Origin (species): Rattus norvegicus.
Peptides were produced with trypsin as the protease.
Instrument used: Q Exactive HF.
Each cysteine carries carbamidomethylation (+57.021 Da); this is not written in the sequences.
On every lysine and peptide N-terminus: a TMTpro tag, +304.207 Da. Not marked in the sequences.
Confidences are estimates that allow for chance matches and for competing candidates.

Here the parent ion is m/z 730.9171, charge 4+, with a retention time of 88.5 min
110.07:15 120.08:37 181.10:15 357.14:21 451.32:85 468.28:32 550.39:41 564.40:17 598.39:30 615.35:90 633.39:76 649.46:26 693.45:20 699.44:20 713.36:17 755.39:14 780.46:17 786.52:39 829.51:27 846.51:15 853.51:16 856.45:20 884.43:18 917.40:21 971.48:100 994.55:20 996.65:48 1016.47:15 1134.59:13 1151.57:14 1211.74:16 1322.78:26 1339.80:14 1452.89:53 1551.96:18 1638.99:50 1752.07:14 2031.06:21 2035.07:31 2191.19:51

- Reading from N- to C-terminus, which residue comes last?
  Lysine, K.

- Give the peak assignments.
  451.32 y1 +K, 550.39 y2 +V, 649.46 y3 +V, 786.52 y4 +H, 996.65 y6 +PI, 1211.74 y8 +NT, 1339.80 y9 +Q, 1452.89 y10 +L, 1551.96 y11 +V, 1638.99 y12 +S, 1752.07 y13 +L, 468.28 b1 +Y, 615.35 b2 +F, 856.45 b5 +PGS, 971.48 b6 +D, 1322.78 y9-NH3, 1151.57 b8-H2O, 357.14 internal PGSD, 110.07 imm(H), 120.08 imm(F)

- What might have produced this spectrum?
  {"YFPGSDPTLSVLQNTPIHVVK": "99%"}

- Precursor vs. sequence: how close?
  The calculated value is m/z 730.9162, and the resulting error is +1.3 ppm.

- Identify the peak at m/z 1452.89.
  At m/z 1452.89 the ion is y10, which denotes the last 10 residues (LQNTPIHVVK), charge 1+.

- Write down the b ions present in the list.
  b1, b2, b5 and b6.